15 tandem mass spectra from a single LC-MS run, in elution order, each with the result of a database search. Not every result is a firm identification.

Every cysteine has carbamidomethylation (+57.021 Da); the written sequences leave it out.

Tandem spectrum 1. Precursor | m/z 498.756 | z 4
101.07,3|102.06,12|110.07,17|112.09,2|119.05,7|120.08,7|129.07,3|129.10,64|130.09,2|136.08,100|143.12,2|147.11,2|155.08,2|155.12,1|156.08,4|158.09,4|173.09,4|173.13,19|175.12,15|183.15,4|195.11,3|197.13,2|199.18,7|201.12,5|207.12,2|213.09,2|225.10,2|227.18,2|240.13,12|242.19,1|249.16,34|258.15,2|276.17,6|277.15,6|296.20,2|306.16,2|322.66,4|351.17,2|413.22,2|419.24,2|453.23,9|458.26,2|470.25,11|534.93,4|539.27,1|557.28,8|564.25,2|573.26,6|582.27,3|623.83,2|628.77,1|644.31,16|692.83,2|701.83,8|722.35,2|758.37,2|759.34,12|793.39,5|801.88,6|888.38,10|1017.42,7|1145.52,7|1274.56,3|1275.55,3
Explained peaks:
102.06	imm E
110.07	imm H
112.09	imm R-NH3
136.08	imm Y
158.09	y1-NH3
173.13	int LS-CO
175.12	y1
199.18	int LL-CO
201.12	int LS
207.12	y3^2
227.18	int LL
240.13	int KE-H2O
242.19	int LK
249.16	a2
258.15	int KE
276.17	y2
277.15	b2
322.66	y6^2
413.22	y3
458.26	int SLKE
470.25	y4
534.93	y14^3
539.27	y5-H2O
557.28	y5
564.25	y10-H2O^2
573.26	y10^2
628.77	y11-H2O^2
644.31	y6
692.83	y12-H2O^2
701.83	y12^2
758.37	y13^2
759.34	y7
801.88	y14^2
888.38	y8
1017.42	y9
1145.52	y10
1274.56	y11
Leading candidate: YLLSLKEKEEDSSGHTR [very strong]

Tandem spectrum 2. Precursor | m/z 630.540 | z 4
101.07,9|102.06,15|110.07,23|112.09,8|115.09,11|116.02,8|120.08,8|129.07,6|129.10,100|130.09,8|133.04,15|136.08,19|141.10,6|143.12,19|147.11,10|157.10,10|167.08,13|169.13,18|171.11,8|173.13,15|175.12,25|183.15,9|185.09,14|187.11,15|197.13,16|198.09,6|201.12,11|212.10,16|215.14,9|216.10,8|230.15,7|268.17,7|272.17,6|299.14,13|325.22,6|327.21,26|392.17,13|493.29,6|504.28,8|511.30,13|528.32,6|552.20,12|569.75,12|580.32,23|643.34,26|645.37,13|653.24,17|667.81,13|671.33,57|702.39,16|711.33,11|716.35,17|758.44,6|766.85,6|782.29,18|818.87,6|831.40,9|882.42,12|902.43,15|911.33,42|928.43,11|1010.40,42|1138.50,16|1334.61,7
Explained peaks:
101.07	imm Q
102.06	imm E
112.09	imm R-NH3
133.04	imm C(cam)
143.12	a2
171.11	b2
175.12	y1
299.14	int PNS
325.22	int PVK
327.21	b3
392.17	y3
493.29	b5-H2O
511.30	b5
552.20	y4
569.75	y9^2
643.34	a6
653.24	y5
667.81	y11^2
671.33	b6
711.33	y12^2
766.85	y13-NH3^2
782.29	y6
818.87	y14^2
882.42	b8
911.33	y7
1010.40	y8
1138.50	y9
1334.61	y11
Leading candidate: GLRPSCPNSQSPVKVEETCGCR via the M+1 peak [very weak]; or GLRPSCPN[Deamidated]SQSPVKVEETCGCR [very weak]; or GLRPSCPNSQ[Deamidated]SPVKVEETCGCR [very weak]

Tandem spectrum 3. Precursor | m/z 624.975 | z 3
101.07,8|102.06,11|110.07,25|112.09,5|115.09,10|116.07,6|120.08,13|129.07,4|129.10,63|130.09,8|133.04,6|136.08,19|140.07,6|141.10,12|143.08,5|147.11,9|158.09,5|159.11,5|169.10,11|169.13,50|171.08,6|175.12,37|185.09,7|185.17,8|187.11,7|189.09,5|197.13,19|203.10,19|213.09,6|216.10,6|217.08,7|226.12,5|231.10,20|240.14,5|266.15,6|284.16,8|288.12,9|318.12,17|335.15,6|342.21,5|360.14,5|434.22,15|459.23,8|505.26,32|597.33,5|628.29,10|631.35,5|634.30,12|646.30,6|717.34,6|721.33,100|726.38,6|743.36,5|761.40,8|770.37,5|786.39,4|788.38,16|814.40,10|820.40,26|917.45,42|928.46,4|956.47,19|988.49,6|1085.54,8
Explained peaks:
102.06	imm E
112.09	imm R-NH3
115.09	int AA-CO
133.04	imm C(cam)
141.10	int AP-CO
143.08	int AA
158.09	y1-NH3
159.11	int VS-CO
169.10	int AP
169.13	int PV-CO
175.12	y1
187.11	int VS
189.09	int ES-CO
197.13	int PV
203.10	a2
213.09	b2-H2O
217.08	int ES
231.10	b2
240.14	int AAP
266.15	int PAP
284.16	int PVS
288.12	int SEA
318.12	y2-NH3
335.15	y2
342.21	int KAAA
360.14	b3
434.22	y3
459.23	y8^2
505.26	y4
628.29	b6-H2O
634.30	y5
646.30	b6
717.34	b7
721.33	y6
770.37	b8-H2O
788.38	b8
820.40	y7
917.45	y8
956.47	b10
988.49	y9
1085.54	y10
Leading candidate: TEESKAAAPAPVSEAVCR [very strong]

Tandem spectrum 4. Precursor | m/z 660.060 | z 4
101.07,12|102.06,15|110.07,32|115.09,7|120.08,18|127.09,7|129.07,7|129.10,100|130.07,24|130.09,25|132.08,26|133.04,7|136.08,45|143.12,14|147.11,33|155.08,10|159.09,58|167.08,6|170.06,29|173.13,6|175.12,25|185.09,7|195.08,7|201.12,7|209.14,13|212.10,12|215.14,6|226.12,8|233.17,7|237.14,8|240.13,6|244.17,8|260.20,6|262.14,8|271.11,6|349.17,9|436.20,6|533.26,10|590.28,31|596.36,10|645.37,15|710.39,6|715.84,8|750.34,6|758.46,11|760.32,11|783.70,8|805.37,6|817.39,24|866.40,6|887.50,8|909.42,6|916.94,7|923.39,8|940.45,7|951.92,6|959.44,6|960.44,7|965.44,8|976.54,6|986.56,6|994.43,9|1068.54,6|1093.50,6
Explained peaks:
102.06	imm E
129.10	y1-H2O
130.09	y1-NH3
133.04	imm C(cam)
136.08	imm Y
147.11	y1
159.09	imm W
262.14	y2
349.17	y3
436.20	y4
533.26	y5
590.28	y6
715.84	y14^2
783.70	y22^3
817.39	y23^3
965.44	b17-H2O^2
Leading candidate: WTTYRGPETNPRPGSCSVGPSSDK via the M+1 peak [strong]

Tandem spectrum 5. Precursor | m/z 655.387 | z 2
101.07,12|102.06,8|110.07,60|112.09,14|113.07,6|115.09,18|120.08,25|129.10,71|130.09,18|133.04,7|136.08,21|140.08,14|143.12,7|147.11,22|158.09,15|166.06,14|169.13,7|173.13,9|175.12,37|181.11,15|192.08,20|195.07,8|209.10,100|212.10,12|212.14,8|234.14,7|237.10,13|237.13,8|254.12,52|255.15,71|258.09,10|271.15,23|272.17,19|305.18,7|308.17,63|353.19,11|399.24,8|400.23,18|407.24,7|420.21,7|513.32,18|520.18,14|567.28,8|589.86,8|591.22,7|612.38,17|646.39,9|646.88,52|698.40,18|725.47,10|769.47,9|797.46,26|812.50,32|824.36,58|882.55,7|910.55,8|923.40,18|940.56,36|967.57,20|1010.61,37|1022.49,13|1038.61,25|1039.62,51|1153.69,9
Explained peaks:
101.07	imm Q
112.09	imm R-NH3
158.09	y1-NH3
175.12	y1
254.12	b2-NH3
255.15	y2-NH3
271.15	b2
272.17	y2
353.19	b3-NH3
399.24	b7^2
400.23	y4
513.32	y5
589.86	y11-NH3^2
612.38	y6
646.88	precursor-NH3^2
698.40	b6
725.47	y7
769.47	a7
797.46	b7
812.50	y8
882.55	a8
910.55	b8
940.56	y9
967.57	b9
1010.61	a10
1038.61	b10
1039.62	y10
Leading candidate: NRVQSLVLGAPR [very strong]

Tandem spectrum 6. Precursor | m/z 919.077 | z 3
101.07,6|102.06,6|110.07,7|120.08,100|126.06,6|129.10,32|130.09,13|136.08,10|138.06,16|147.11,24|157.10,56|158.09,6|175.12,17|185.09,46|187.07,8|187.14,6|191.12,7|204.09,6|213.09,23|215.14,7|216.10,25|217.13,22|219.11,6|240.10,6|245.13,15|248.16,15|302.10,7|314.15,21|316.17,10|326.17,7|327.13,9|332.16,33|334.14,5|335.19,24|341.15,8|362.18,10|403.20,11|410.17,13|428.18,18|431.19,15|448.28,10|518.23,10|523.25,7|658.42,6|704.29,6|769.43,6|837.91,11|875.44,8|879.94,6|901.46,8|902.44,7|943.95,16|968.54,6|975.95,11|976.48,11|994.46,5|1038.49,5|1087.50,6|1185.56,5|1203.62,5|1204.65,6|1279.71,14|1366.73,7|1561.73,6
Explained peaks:
102.06	imm E
120.08	imm F
129.10	y1-H2O
130.09	y1-NH3
147.11	y1
157.10	a2
185.09	b2
187.07	int AD
191.12	int FA-CO
213.09	int PD
217.13	int PF-CO
219.11	int FA
245.13	int PF
248.16	y2
302.10	int DGE
314.15	b3-H2O
316.17	int PFA
326.17	int PDI
332.16	b3
334.14	int FAD
335.19	y3
403.20	b4
431.19	int PFAD
448.28	y4
518.23	b5
704.29	b7
943.95	y16-CH4SO^2
975.95	y16^2
1203.62	y10
1561.73	y13-CH4SO
Leading candidate: SPFADGETPDICM[Oxidation]DNIRENEISTK [strong]

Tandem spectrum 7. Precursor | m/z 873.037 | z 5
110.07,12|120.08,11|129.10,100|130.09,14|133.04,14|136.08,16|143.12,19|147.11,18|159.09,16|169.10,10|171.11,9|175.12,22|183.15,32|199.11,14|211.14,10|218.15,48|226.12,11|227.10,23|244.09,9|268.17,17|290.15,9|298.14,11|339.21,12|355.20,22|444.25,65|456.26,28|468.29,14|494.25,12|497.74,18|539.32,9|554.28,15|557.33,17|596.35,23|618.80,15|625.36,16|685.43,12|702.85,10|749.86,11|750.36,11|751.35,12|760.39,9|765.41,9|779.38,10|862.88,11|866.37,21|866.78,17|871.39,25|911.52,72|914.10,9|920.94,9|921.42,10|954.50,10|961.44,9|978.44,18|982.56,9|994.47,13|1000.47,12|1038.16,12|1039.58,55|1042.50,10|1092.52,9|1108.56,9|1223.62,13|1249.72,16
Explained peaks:
110.07	imm H
120.08	imm F
129.10	y1-H2O
130.09	y1-NH3
133.04	imm C(cam)
143.12	int LG-CO
147.11	y1
169.10	int AP
171.11	int LG
183.15	int PL-CO
199.11	int PE-CO
211.14	int PL
218.15	y2
226.12	b2-NH3
227.10	int PE
244.09	int NE
268.17	int PLG
298.14	int APE
339.21	int PLGA
355.20	int PEK
444.25	y4
456.26	y8^2
468.29	int PEKL
494.25	b4
497.74	b8^2
539.32	y5-H2O
554.28	b9^2
557.33	y5
618.80	b10^2
625.36	y12^2
685.43	y6
749.86	b12^2
750.36	b12^2 13C
751.35	b6
862.88	b14-NH3^2
866.37	b7
871.39	b14^2
911.52	y8
920.94	b15^2
978.44	b16^2
982.56	y9
994.47	b8
1038.16	b26^3
1039.58	y10
1042.50	b17^2
1249.72	y12
Leading candidate: KNNHQEDKIEFDNEVDKVKQDANCVNPLGAPEKLPEAK [very strong]

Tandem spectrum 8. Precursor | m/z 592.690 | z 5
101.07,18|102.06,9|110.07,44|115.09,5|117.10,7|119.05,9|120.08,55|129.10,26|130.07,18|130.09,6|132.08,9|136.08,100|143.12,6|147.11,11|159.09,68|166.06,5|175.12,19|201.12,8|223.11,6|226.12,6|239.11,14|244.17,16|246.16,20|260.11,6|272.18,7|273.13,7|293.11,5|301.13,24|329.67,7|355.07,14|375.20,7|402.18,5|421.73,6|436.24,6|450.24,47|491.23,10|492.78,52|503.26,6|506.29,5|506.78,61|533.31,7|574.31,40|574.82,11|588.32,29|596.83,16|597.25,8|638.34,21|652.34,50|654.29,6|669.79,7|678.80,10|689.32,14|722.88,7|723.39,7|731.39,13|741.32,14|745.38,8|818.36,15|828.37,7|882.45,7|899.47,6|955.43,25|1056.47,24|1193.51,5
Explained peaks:
101.07	imm Q
102.06	imm E
110.07	imm H
136.08	imm Y
159.09	imm W
175.12	y1
239.11	int HT
246.16	y2
273.13	int YH-CO
301.13	int YH
329.67	b5^2
375.20	y3
402.18	int YHT
421.73	b7^2
450.24	b8^2
503.26	y4
506.78	b9^2
652.34	b11^2
669.79	y11-H2O^2
678.80	y11^2
689.32	y6
745.38	b12^2
818.36	y7
828.37	y13^2
899.47	b8
955.43	y8
1056.47	y9
Leading candidate: SRREEALGLYQWIYHTHEDAQEAR via the M+1 peak [strong]

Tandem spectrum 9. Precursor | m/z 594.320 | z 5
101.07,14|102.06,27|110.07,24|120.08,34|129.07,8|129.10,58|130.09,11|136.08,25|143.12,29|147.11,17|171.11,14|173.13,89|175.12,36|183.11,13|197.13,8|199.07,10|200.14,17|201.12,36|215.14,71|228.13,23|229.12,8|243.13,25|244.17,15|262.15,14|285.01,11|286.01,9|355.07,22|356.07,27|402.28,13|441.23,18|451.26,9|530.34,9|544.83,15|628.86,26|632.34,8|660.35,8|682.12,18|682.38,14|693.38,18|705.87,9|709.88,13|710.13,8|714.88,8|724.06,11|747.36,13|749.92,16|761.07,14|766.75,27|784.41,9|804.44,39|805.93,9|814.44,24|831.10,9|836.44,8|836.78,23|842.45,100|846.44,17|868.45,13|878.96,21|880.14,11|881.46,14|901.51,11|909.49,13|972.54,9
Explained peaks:
101.07	imm Q
102.06	imm E
175.12	y1
215.14	a2
243.13	b2
402.28	y3
530.34	y4
628.86	y10^2
693.38	y11^2
724.06	y17^3
749.92	y12^2
766.75	y18^3
804.44	y19^3
805.93	y13-NH3^2
814.44	y13^2
842.45	y20^3
878.96	y14^2
880.14	y21^3
972.54	y8
Leading candidate: LESLNIQREKEELEQREAELQKVR [strong]

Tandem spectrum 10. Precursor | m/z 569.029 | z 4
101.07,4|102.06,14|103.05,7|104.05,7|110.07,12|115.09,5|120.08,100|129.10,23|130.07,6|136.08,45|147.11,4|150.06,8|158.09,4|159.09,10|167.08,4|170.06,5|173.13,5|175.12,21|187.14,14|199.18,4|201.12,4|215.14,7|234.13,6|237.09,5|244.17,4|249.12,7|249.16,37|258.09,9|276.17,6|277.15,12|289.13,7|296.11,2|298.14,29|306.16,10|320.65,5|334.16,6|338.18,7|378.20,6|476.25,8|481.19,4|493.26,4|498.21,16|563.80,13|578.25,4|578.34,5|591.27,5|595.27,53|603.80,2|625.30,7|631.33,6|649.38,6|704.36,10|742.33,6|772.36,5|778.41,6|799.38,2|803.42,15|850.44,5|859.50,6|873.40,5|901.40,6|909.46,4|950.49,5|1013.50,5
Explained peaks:
102.06	imm E
110.07	imm H
120.08	imm F
136.08	imm Y
158.09	y1-NH3
175.12	y1
187.14	int IT-CO
215.14	int IT
249.16	a2
258.09	int PC
277.15	b2
298.14	y4^2
338.18	y2
378.20	b3
481.19	y3-NH3
498.21	y3
563.80	b10^2
595.27	y4
742.33	y5
Leading candidate: YITLKTPHGDYIEFPCYR [strong]

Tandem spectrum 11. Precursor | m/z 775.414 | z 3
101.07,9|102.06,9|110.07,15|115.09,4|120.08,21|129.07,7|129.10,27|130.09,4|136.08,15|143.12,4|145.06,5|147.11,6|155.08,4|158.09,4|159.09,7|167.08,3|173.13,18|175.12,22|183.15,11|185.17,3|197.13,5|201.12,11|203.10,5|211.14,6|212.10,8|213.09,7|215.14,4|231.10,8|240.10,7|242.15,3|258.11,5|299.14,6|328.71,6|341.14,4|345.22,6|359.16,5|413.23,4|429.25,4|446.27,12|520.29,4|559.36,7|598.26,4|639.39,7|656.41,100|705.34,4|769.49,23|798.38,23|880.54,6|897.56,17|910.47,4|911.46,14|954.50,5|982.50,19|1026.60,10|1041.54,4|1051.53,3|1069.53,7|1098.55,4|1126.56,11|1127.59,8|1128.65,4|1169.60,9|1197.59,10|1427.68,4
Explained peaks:
101.07	imm Q
102.06	imm E
129.07	int GA
136.08	imm Y
145.06	int SG
158.09	y1-NH3
173.13	a2
175.12	y1
183.15	int LP-CO
197.13	int LT-H2O
201.12	b2
203.10	int TE-CO
211.14	int LP
213.09	int TE-H2O
215.14	int LT
231.10	int TE
240.10	int EQ-H2O
242.15	int QL
258.11	int EQ
328.71	y6^2
341.14	int TEQ-H2O
345.22	y3
359.16	int TEQ
429.25	y4-NH3
446.27	y4
520.29	b4
559.36	y5
598.26	int YRYD
639.39	y6-NH3
656.41	y6
705.34	b13-H2O^2
769.49	y7
798.38	b6
897.56	y8
911.46	b7
954.50	a8
982.50	b8
1026.60	y9
1041.54	a9
1051.53	b9-H2O
1069.53	b9
1098.55	a10
1126.56	b10
1169.60	a11
1197.59	b11
1427.68	b13
Leading candidate: SIYRYDLASGATEQLPLTGLR [very strong]

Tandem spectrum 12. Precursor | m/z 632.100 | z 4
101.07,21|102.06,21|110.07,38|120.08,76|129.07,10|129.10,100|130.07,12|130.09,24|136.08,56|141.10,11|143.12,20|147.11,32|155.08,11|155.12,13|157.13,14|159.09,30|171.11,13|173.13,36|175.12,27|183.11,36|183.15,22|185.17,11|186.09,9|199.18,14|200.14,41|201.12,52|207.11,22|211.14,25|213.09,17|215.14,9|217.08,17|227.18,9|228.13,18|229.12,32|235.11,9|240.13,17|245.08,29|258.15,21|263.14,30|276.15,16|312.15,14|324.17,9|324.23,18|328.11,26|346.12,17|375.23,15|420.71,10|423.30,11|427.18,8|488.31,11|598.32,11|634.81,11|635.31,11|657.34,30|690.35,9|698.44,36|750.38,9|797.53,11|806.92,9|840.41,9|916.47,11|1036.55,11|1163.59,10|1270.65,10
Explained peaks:
101.07	imm Q
102.06	imm E
110.07	imm H
120.08	imm F
129.10	y1-H2O
130.09	y1-NH3
136.08	imm Y
147.11	y1
201.12	a2
229.12	b2
258.15	y2-H2O
276.15	y2
324.23	int PIL
328.11	int DET-H2O
346.12	int DET
375.23	y3
423.30	int LVPI
488.31	y4
698.44	y6
Leading candidate: LDETVAYEQKFGPHLVPILVEK [strong]

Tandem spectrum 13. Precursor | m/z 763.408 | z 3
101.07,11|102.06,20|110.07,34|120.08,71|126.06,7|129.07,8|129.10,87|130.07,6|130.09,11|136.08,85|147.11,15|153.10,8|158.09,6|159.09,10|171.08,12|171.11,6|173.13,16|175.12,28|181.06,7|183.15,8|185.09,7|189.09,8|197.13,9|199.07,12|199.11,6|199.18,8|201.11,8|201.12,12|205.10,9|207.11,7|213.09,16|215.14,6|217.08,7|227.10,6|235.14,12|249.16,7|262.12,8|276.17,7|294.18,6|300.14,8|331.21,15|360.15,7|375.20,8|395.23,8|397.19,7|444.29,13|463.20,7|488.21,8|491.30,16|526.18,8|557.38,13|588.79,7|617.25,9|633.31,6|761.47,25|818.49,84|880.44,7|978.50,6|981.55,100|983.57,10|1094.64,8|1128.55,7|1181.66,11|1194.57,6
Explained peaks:
101.07	int GA-CO
102.06	imm E
120.08	imm F
129.07	int GA
136.08	imm Y
158.09	y1-NH3
171.11	int LG
173.13	int SI-CO
175.12	y1
185.09	int PD-CO
189.09	int ES-CO
199.07	int ES-H2O
199.11	b2-NH3
201.12	int SI
205.10	int FG
213.09	int PD
217.08	int ES
262.12	int GGF
276.17	int FK
331.21	y3
360.15	int PDF
375.20	int GGFL
444.29	y4
488.21	int PDFGA
491.30	b4
557.38	y5
588.79	b11-H2O^2
761.47	y7
818.49	y8
978.50	b9
981.55	y9
1094.64	y10
1181.66	y11
1194.57	b11
Leading candidate: KSFKPDFGAESIYGGFLLGVR [very strong]

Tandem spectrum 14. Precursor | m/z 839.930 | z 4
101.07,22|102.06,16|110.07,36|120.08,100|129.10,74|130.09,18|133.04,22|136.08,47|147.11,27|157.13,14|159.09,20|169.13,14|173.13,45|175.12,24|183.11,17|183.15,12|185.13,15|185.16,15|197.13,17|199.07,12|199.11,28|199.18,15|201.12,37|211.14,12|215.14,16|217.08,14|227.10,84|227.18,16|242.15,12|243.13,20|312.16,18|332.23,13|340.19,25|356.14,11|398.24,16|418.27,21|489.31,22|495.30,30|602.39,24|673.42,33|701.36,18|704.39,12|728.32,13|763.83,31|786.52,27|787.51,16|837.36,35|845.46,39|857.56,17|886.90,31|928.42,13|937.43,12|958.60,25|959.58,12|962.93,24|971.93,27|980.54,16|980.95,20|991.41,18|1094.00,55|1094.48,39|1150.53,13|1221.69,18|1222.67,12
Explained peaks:
102.06	imm E
110.07	imm H
120.08	imm F
129.10	y1-H2O
130.09	y1-NH3
147.11	y1
157.13	int AL-CO
185.13	int AL
197.13	int TL-H2O
199.11	int PE-CO
201.12	y4-NH3^2
215.14	int TL
227.10	int PE
242.15	int IAG
243.13	int EI
340.19	int PEI
418.27	y4
489.31	y5
602.39	y6
673.42	y7
728.32	b13^2
763.83	b14^2
786.52	y8
837.36	b15^2
857.56	y9
886.90	b16^2
928.42	b17-H2O^2
937.43	b17^2
958.60	y10
971.93	b18-H2O^2
980.95	b18^2
991.41	b9
1094.00	b20^2
1150.53	b21^2
Leading candidate: N[Deamidated]FTGRNDANPETHAFVTSPEIVTALAIAGTLK [weak]; or NFTGRNDAN[Deamidated]PETHAFVTSPEIVTALAIAGTLK [very weak]; or NFTGRN[Deamidated]DANPETHAFVTSPEIVTALAIAGTLK [very weak]
Too few site-determining ions to place the modification firmly.

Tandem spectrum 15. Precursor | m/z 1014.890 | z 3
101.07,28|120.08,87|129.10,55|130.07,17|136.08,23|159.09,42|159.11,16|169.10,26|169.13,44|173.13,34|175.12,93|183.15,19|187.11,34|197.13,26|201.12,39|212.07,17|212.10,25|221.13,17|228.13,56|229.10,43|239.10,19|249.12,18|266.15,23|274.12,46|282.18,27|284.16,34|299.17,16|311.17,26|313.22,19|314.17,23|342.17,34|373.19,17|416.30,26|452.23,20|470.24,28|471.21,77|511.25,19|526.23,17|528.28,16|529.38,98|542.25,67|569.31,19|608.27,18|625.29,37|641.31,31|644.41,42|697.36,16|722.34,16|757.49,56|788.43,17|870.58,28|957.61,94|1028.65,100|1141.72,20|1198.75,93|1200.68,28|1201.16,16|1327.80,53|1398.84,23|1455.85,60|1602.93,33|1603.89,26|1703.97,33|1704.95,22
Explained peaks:
101.07	imm Q
120.08	imm F
159.09	imm W
159.11	a2
169.10	b2-H2O
169.13	int PV-CO
173.13	int SL-CO
175.12	y1
187.11	b2
197.13	int PV
201.12	int SL
212.10	int NP
221.13	int TF-CO
228.13	int LN
229.10	int NN
249.12	int TF
266.15	int PVS-H2O
274.12	int SW
282.18	b3-H2O
284.16	int PVS
311.17	int NPV
373.19	int VSW
416.30	y3
470.24	int PVSW
511.25	b5-NH3
528.28	b5
529.38	y4
569.31	int PVSWV
625.29	b6-NH3
644.41	y5
722.34	b7-NH3
757.49	y6
870.58	y7
957.61	y8
1028.65	y9
1141.72	y10
1198.75	y11
1200.68	y22^2
1327.80	y12
1398.84	y13
1455.85	y14
1602.93	y15
1703.97	y16
Leading candidate: VSLNNNPVSWVQTFGAEGLASLLDILKR via the M+1 peak [strong]

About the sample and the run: Species: Homo sapiens. Sample conditions: material: peripheral blood mononuclear cells; treatment: untreated control; extract: cytoplasmic proteins; method: LC-MS/MS, Q Exactive. Proteins were proteolysed with trypsin. Ion dissociation was performed by HCD.